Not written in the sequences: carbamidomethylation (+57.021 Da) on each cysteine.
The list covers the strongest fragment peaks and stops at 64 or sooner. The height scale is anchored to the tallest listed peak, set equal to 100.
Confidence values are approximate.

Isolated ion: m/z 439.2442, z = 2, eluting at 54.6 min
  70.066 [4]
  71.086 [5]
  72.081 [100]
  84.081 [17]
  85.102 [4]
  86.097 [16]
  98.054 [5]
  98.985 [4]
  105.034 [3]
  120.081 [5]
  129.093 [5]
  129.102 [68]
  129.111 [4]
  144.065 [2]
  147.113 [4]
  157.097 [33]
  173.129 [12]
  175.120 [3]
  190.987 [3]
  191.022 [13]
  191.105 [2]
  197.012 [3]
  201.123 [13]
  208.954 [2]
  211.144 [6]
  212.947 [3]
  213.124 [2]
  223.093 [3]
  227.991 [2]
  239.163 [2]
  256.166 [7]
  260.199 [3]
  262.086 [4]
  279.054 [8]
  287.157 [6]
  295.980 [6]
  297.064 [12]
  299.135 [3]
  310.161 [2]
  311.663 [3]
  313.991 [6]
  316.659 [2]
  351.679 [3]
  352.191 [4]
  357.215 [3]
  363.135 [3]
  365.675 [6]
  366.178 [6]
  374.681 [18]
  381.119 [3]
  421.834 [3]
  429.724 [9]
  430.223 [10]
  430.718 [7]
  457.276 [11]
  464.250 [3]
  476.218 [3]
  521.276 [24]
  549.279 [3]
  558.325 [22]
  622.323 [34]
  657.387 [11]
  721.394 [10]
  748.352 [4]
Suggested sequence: GVVTGGM[Oxidation]IK
Match confidence: firm
PTMs: oxidation on M7; Theoretical neutral mass: 876.4739 Da; Precursor error: -0.0 ppm; Backbone bonds with an ion: 6 of 8; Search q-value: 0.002; Observed mass: 876.474 Da; Residues the ladder does not order: G1-V2, G6-M7
Explained peaks: {"y(1)": 147.11, "y(2)": 260.20, "y(4)": 464.25, "y(5)": 521.28, "y(6)": 622.32, "y(6)++": 311.66, "y(7)": 721.39, "b(2)": 157.10, "b(3)": 256.17, "b(4)": 357.22, "y(5)-CH4SO": 457.28, "y(6)-CH4SO": 558.33, "y(7)-H2O++": 352.19, "a(2)": 129.10, "int VT-CO": 173.13, "int VT": 201.12, "int GGM[Oxidation]": 262.09, "int TGGM[Oxidation]": 363.14, "imm(V)": 72.08, "imm(K-NH3)": 84.08, "imm(L/I)": 86.10}

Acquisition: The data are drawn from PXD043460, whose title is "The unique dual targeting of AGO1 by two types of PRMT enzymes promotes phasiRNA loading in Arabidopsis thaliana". Source organism: Arabidopsis thaliana. The sample: extract: in-gel trypsin digest. Proteins were subjected to digestion with trypsin. The experiment used Q Exactive as its mass spectrometer.